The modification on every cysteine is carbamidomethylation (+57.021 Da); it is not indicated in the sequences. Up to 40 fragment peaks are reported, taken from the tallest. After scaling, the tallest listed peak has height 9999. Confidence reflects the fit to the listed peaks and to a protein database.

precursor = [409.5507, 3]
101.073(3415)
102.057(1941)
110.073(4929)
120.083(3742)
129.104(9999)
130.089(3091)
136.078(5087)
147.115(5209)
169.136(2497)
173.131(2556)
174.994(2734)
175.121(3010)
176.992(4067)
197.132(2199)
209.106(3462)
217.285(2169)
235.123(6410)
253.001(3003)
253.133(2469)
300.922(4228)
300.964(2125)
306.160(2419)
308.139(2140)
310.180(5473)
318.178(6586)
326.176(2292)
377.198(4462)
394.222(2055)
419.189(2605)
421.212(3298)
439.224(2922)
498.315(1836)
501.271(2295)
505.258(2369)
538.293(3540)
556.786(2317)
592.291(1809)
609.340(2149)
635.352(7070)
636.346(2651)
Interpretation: PHAAQSPVEYK
Probability correct: 99%
Calculated mass: 1225.6091 Da | Bond coverage: 9 of 10 | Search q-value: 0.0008 | Source protein: Large ribosomal subunit protein uL13 (rplM, A0A1D2KUI6) | Location: 132-142 | Organism: Brochothrix thermosphacta | Specificity: one end was not made by the enzyme
Explained peaks:
mz,ion
101.073,imm Q
102.057,imm E
110.073,imm H
129.104,y1-H2O
130.089,y1-NH3
136.078,imm Y
147.115,y1
169.136,int. PV-CO
197.132,int. PV
209.106,int. HA
235.123,b2
253.133,b5^2
306.160,b3
310.180,y2
318.178,y5^2
326.176,int. PVE
377.198,b4
421.212,y3-H2O
439.224,y3
505.258,b5
538.293,y4
592.291,b6
635.352,y5

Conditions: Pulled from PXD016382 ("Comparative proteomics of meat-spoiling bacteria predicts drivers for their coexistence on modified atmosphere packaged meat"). Sample conditions: material: bacterial cells; medium: meat simulation medium; time: exponential growth phase. Protease: trypsin. Tandem mass spectra were obtained on Q Exactive HF-X by means of HCD fragmentation.